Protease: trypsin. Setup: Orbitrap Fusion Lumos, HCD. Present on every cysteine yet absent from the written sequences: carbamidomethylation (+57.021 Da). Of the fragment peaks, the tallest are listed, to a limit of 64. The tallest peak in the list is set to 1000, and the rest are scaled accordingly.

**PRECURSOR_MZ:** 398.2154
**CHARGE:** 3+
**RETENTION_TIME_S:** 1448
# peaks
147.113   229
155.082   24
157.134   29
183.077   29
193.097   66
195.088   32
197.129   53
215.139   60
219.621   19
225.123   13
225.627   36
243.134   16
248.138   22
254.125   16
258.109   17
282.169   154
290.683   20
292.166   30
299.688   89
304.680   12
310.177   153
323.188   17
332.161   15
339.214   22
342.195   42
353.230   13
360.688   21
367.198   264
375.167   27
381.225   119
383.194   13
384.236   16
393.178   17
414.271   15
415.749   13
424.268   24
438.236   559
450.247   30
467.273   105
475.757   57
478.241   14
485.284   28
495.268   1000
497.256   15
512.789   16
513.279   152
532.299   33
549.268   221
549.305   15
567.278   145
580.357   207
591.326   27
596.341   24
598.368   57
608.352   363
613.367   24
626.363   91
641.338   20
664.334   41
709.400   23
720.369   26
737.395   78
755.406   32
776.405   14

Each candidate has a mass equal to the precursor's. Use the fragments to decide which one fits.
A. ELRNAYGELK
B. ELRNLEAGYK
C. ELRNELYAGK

Selected: B, ELRNLEAGYK. Totals of matched b and y ions: 5 for A, 12 for B and 8 for C.

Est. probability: 0.99
Peak annotations:
147.113: y1 +K
310.177: y2 +Y
367.198: y3 +G
438.236: y4 +A
219.621: y4++
567.278: y5 +E
475.757: y8++ +RNL
532.299: y9++ +L
243.134: b2 +EL
513.279: b4 +RN
626.363: b5 +L
755.406: b6 +E
292.166: y2-H2O
549.268: y5-H2O
225.123: b2-H2O
381.225: b3-H2O
495.268: b4-H2O
248.138: b4-H2O++
608.352: b5-H2O
304.680: b5-H2O++
737.395: b6-H2O
215.139: a2
485.284: a4
598.368: a5
258.109: EAG internal
384.236: LRN internal